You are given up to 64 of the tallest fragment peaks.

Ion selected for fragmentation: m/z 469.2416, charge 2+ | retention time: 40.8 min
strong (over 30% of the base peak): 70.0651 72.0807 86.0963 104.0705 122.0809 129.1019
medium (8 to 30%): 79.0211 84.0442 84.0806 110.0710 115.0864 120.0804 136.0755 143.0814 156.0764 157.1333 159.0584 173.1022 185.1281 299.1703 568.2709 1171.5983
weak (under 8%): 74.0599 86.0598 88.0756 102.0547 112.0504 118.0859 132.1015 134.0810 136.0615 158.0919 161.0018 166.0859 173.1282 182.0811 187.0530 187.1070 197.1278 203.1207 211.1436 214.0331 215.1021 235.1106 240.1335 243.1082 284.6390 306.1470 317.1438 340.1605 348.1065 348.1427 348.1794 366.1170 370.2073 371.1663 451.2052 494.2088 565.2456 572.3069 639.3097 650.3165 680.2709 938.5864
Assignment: LANAPDLSH
Est. probability: 0.98
Mods: none | Precursor mass error: +2.3 ppm | Explained intensity: 33% | Bond coverage: 5 of 8 | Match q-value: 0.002 | Residues the ladder does not order: L1-A2, P5-L7
What each peak is:
m/z 70.0651: Imm-P
m/z 86.0963: Imm-L/I
m/z 110.0710: Imm-H
m/z 156.0764: y1+
m/z 157.1333: a2+
m/z 185.1281: b2+
m/z 243.1082: y2+
m/z 284.6390: y5++
m/z 299.1703: b3+
m/z 370.2073: b4+
m/z 568.2709: y5+
m/z 639.3097: y6+

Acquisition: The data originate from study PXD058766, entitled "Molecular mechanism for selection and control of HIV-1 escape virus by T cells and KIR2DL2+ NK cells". The study's record names Homo sapiens and Human immunodeficiency virus 1. Experimental condition: strain: CD4.221-C*12:02; material: B lymphoblastoid cells; treatment: HIV-1 NL4-3 infection; genotype: virus wild type; time: 3 days post infection; extract: HLA class I peptides (W6/32 immunoprecipitation); fraction: even fraction pool. Peptides analyzed as is, no protease digest. Source instrument: Q Exactive HF.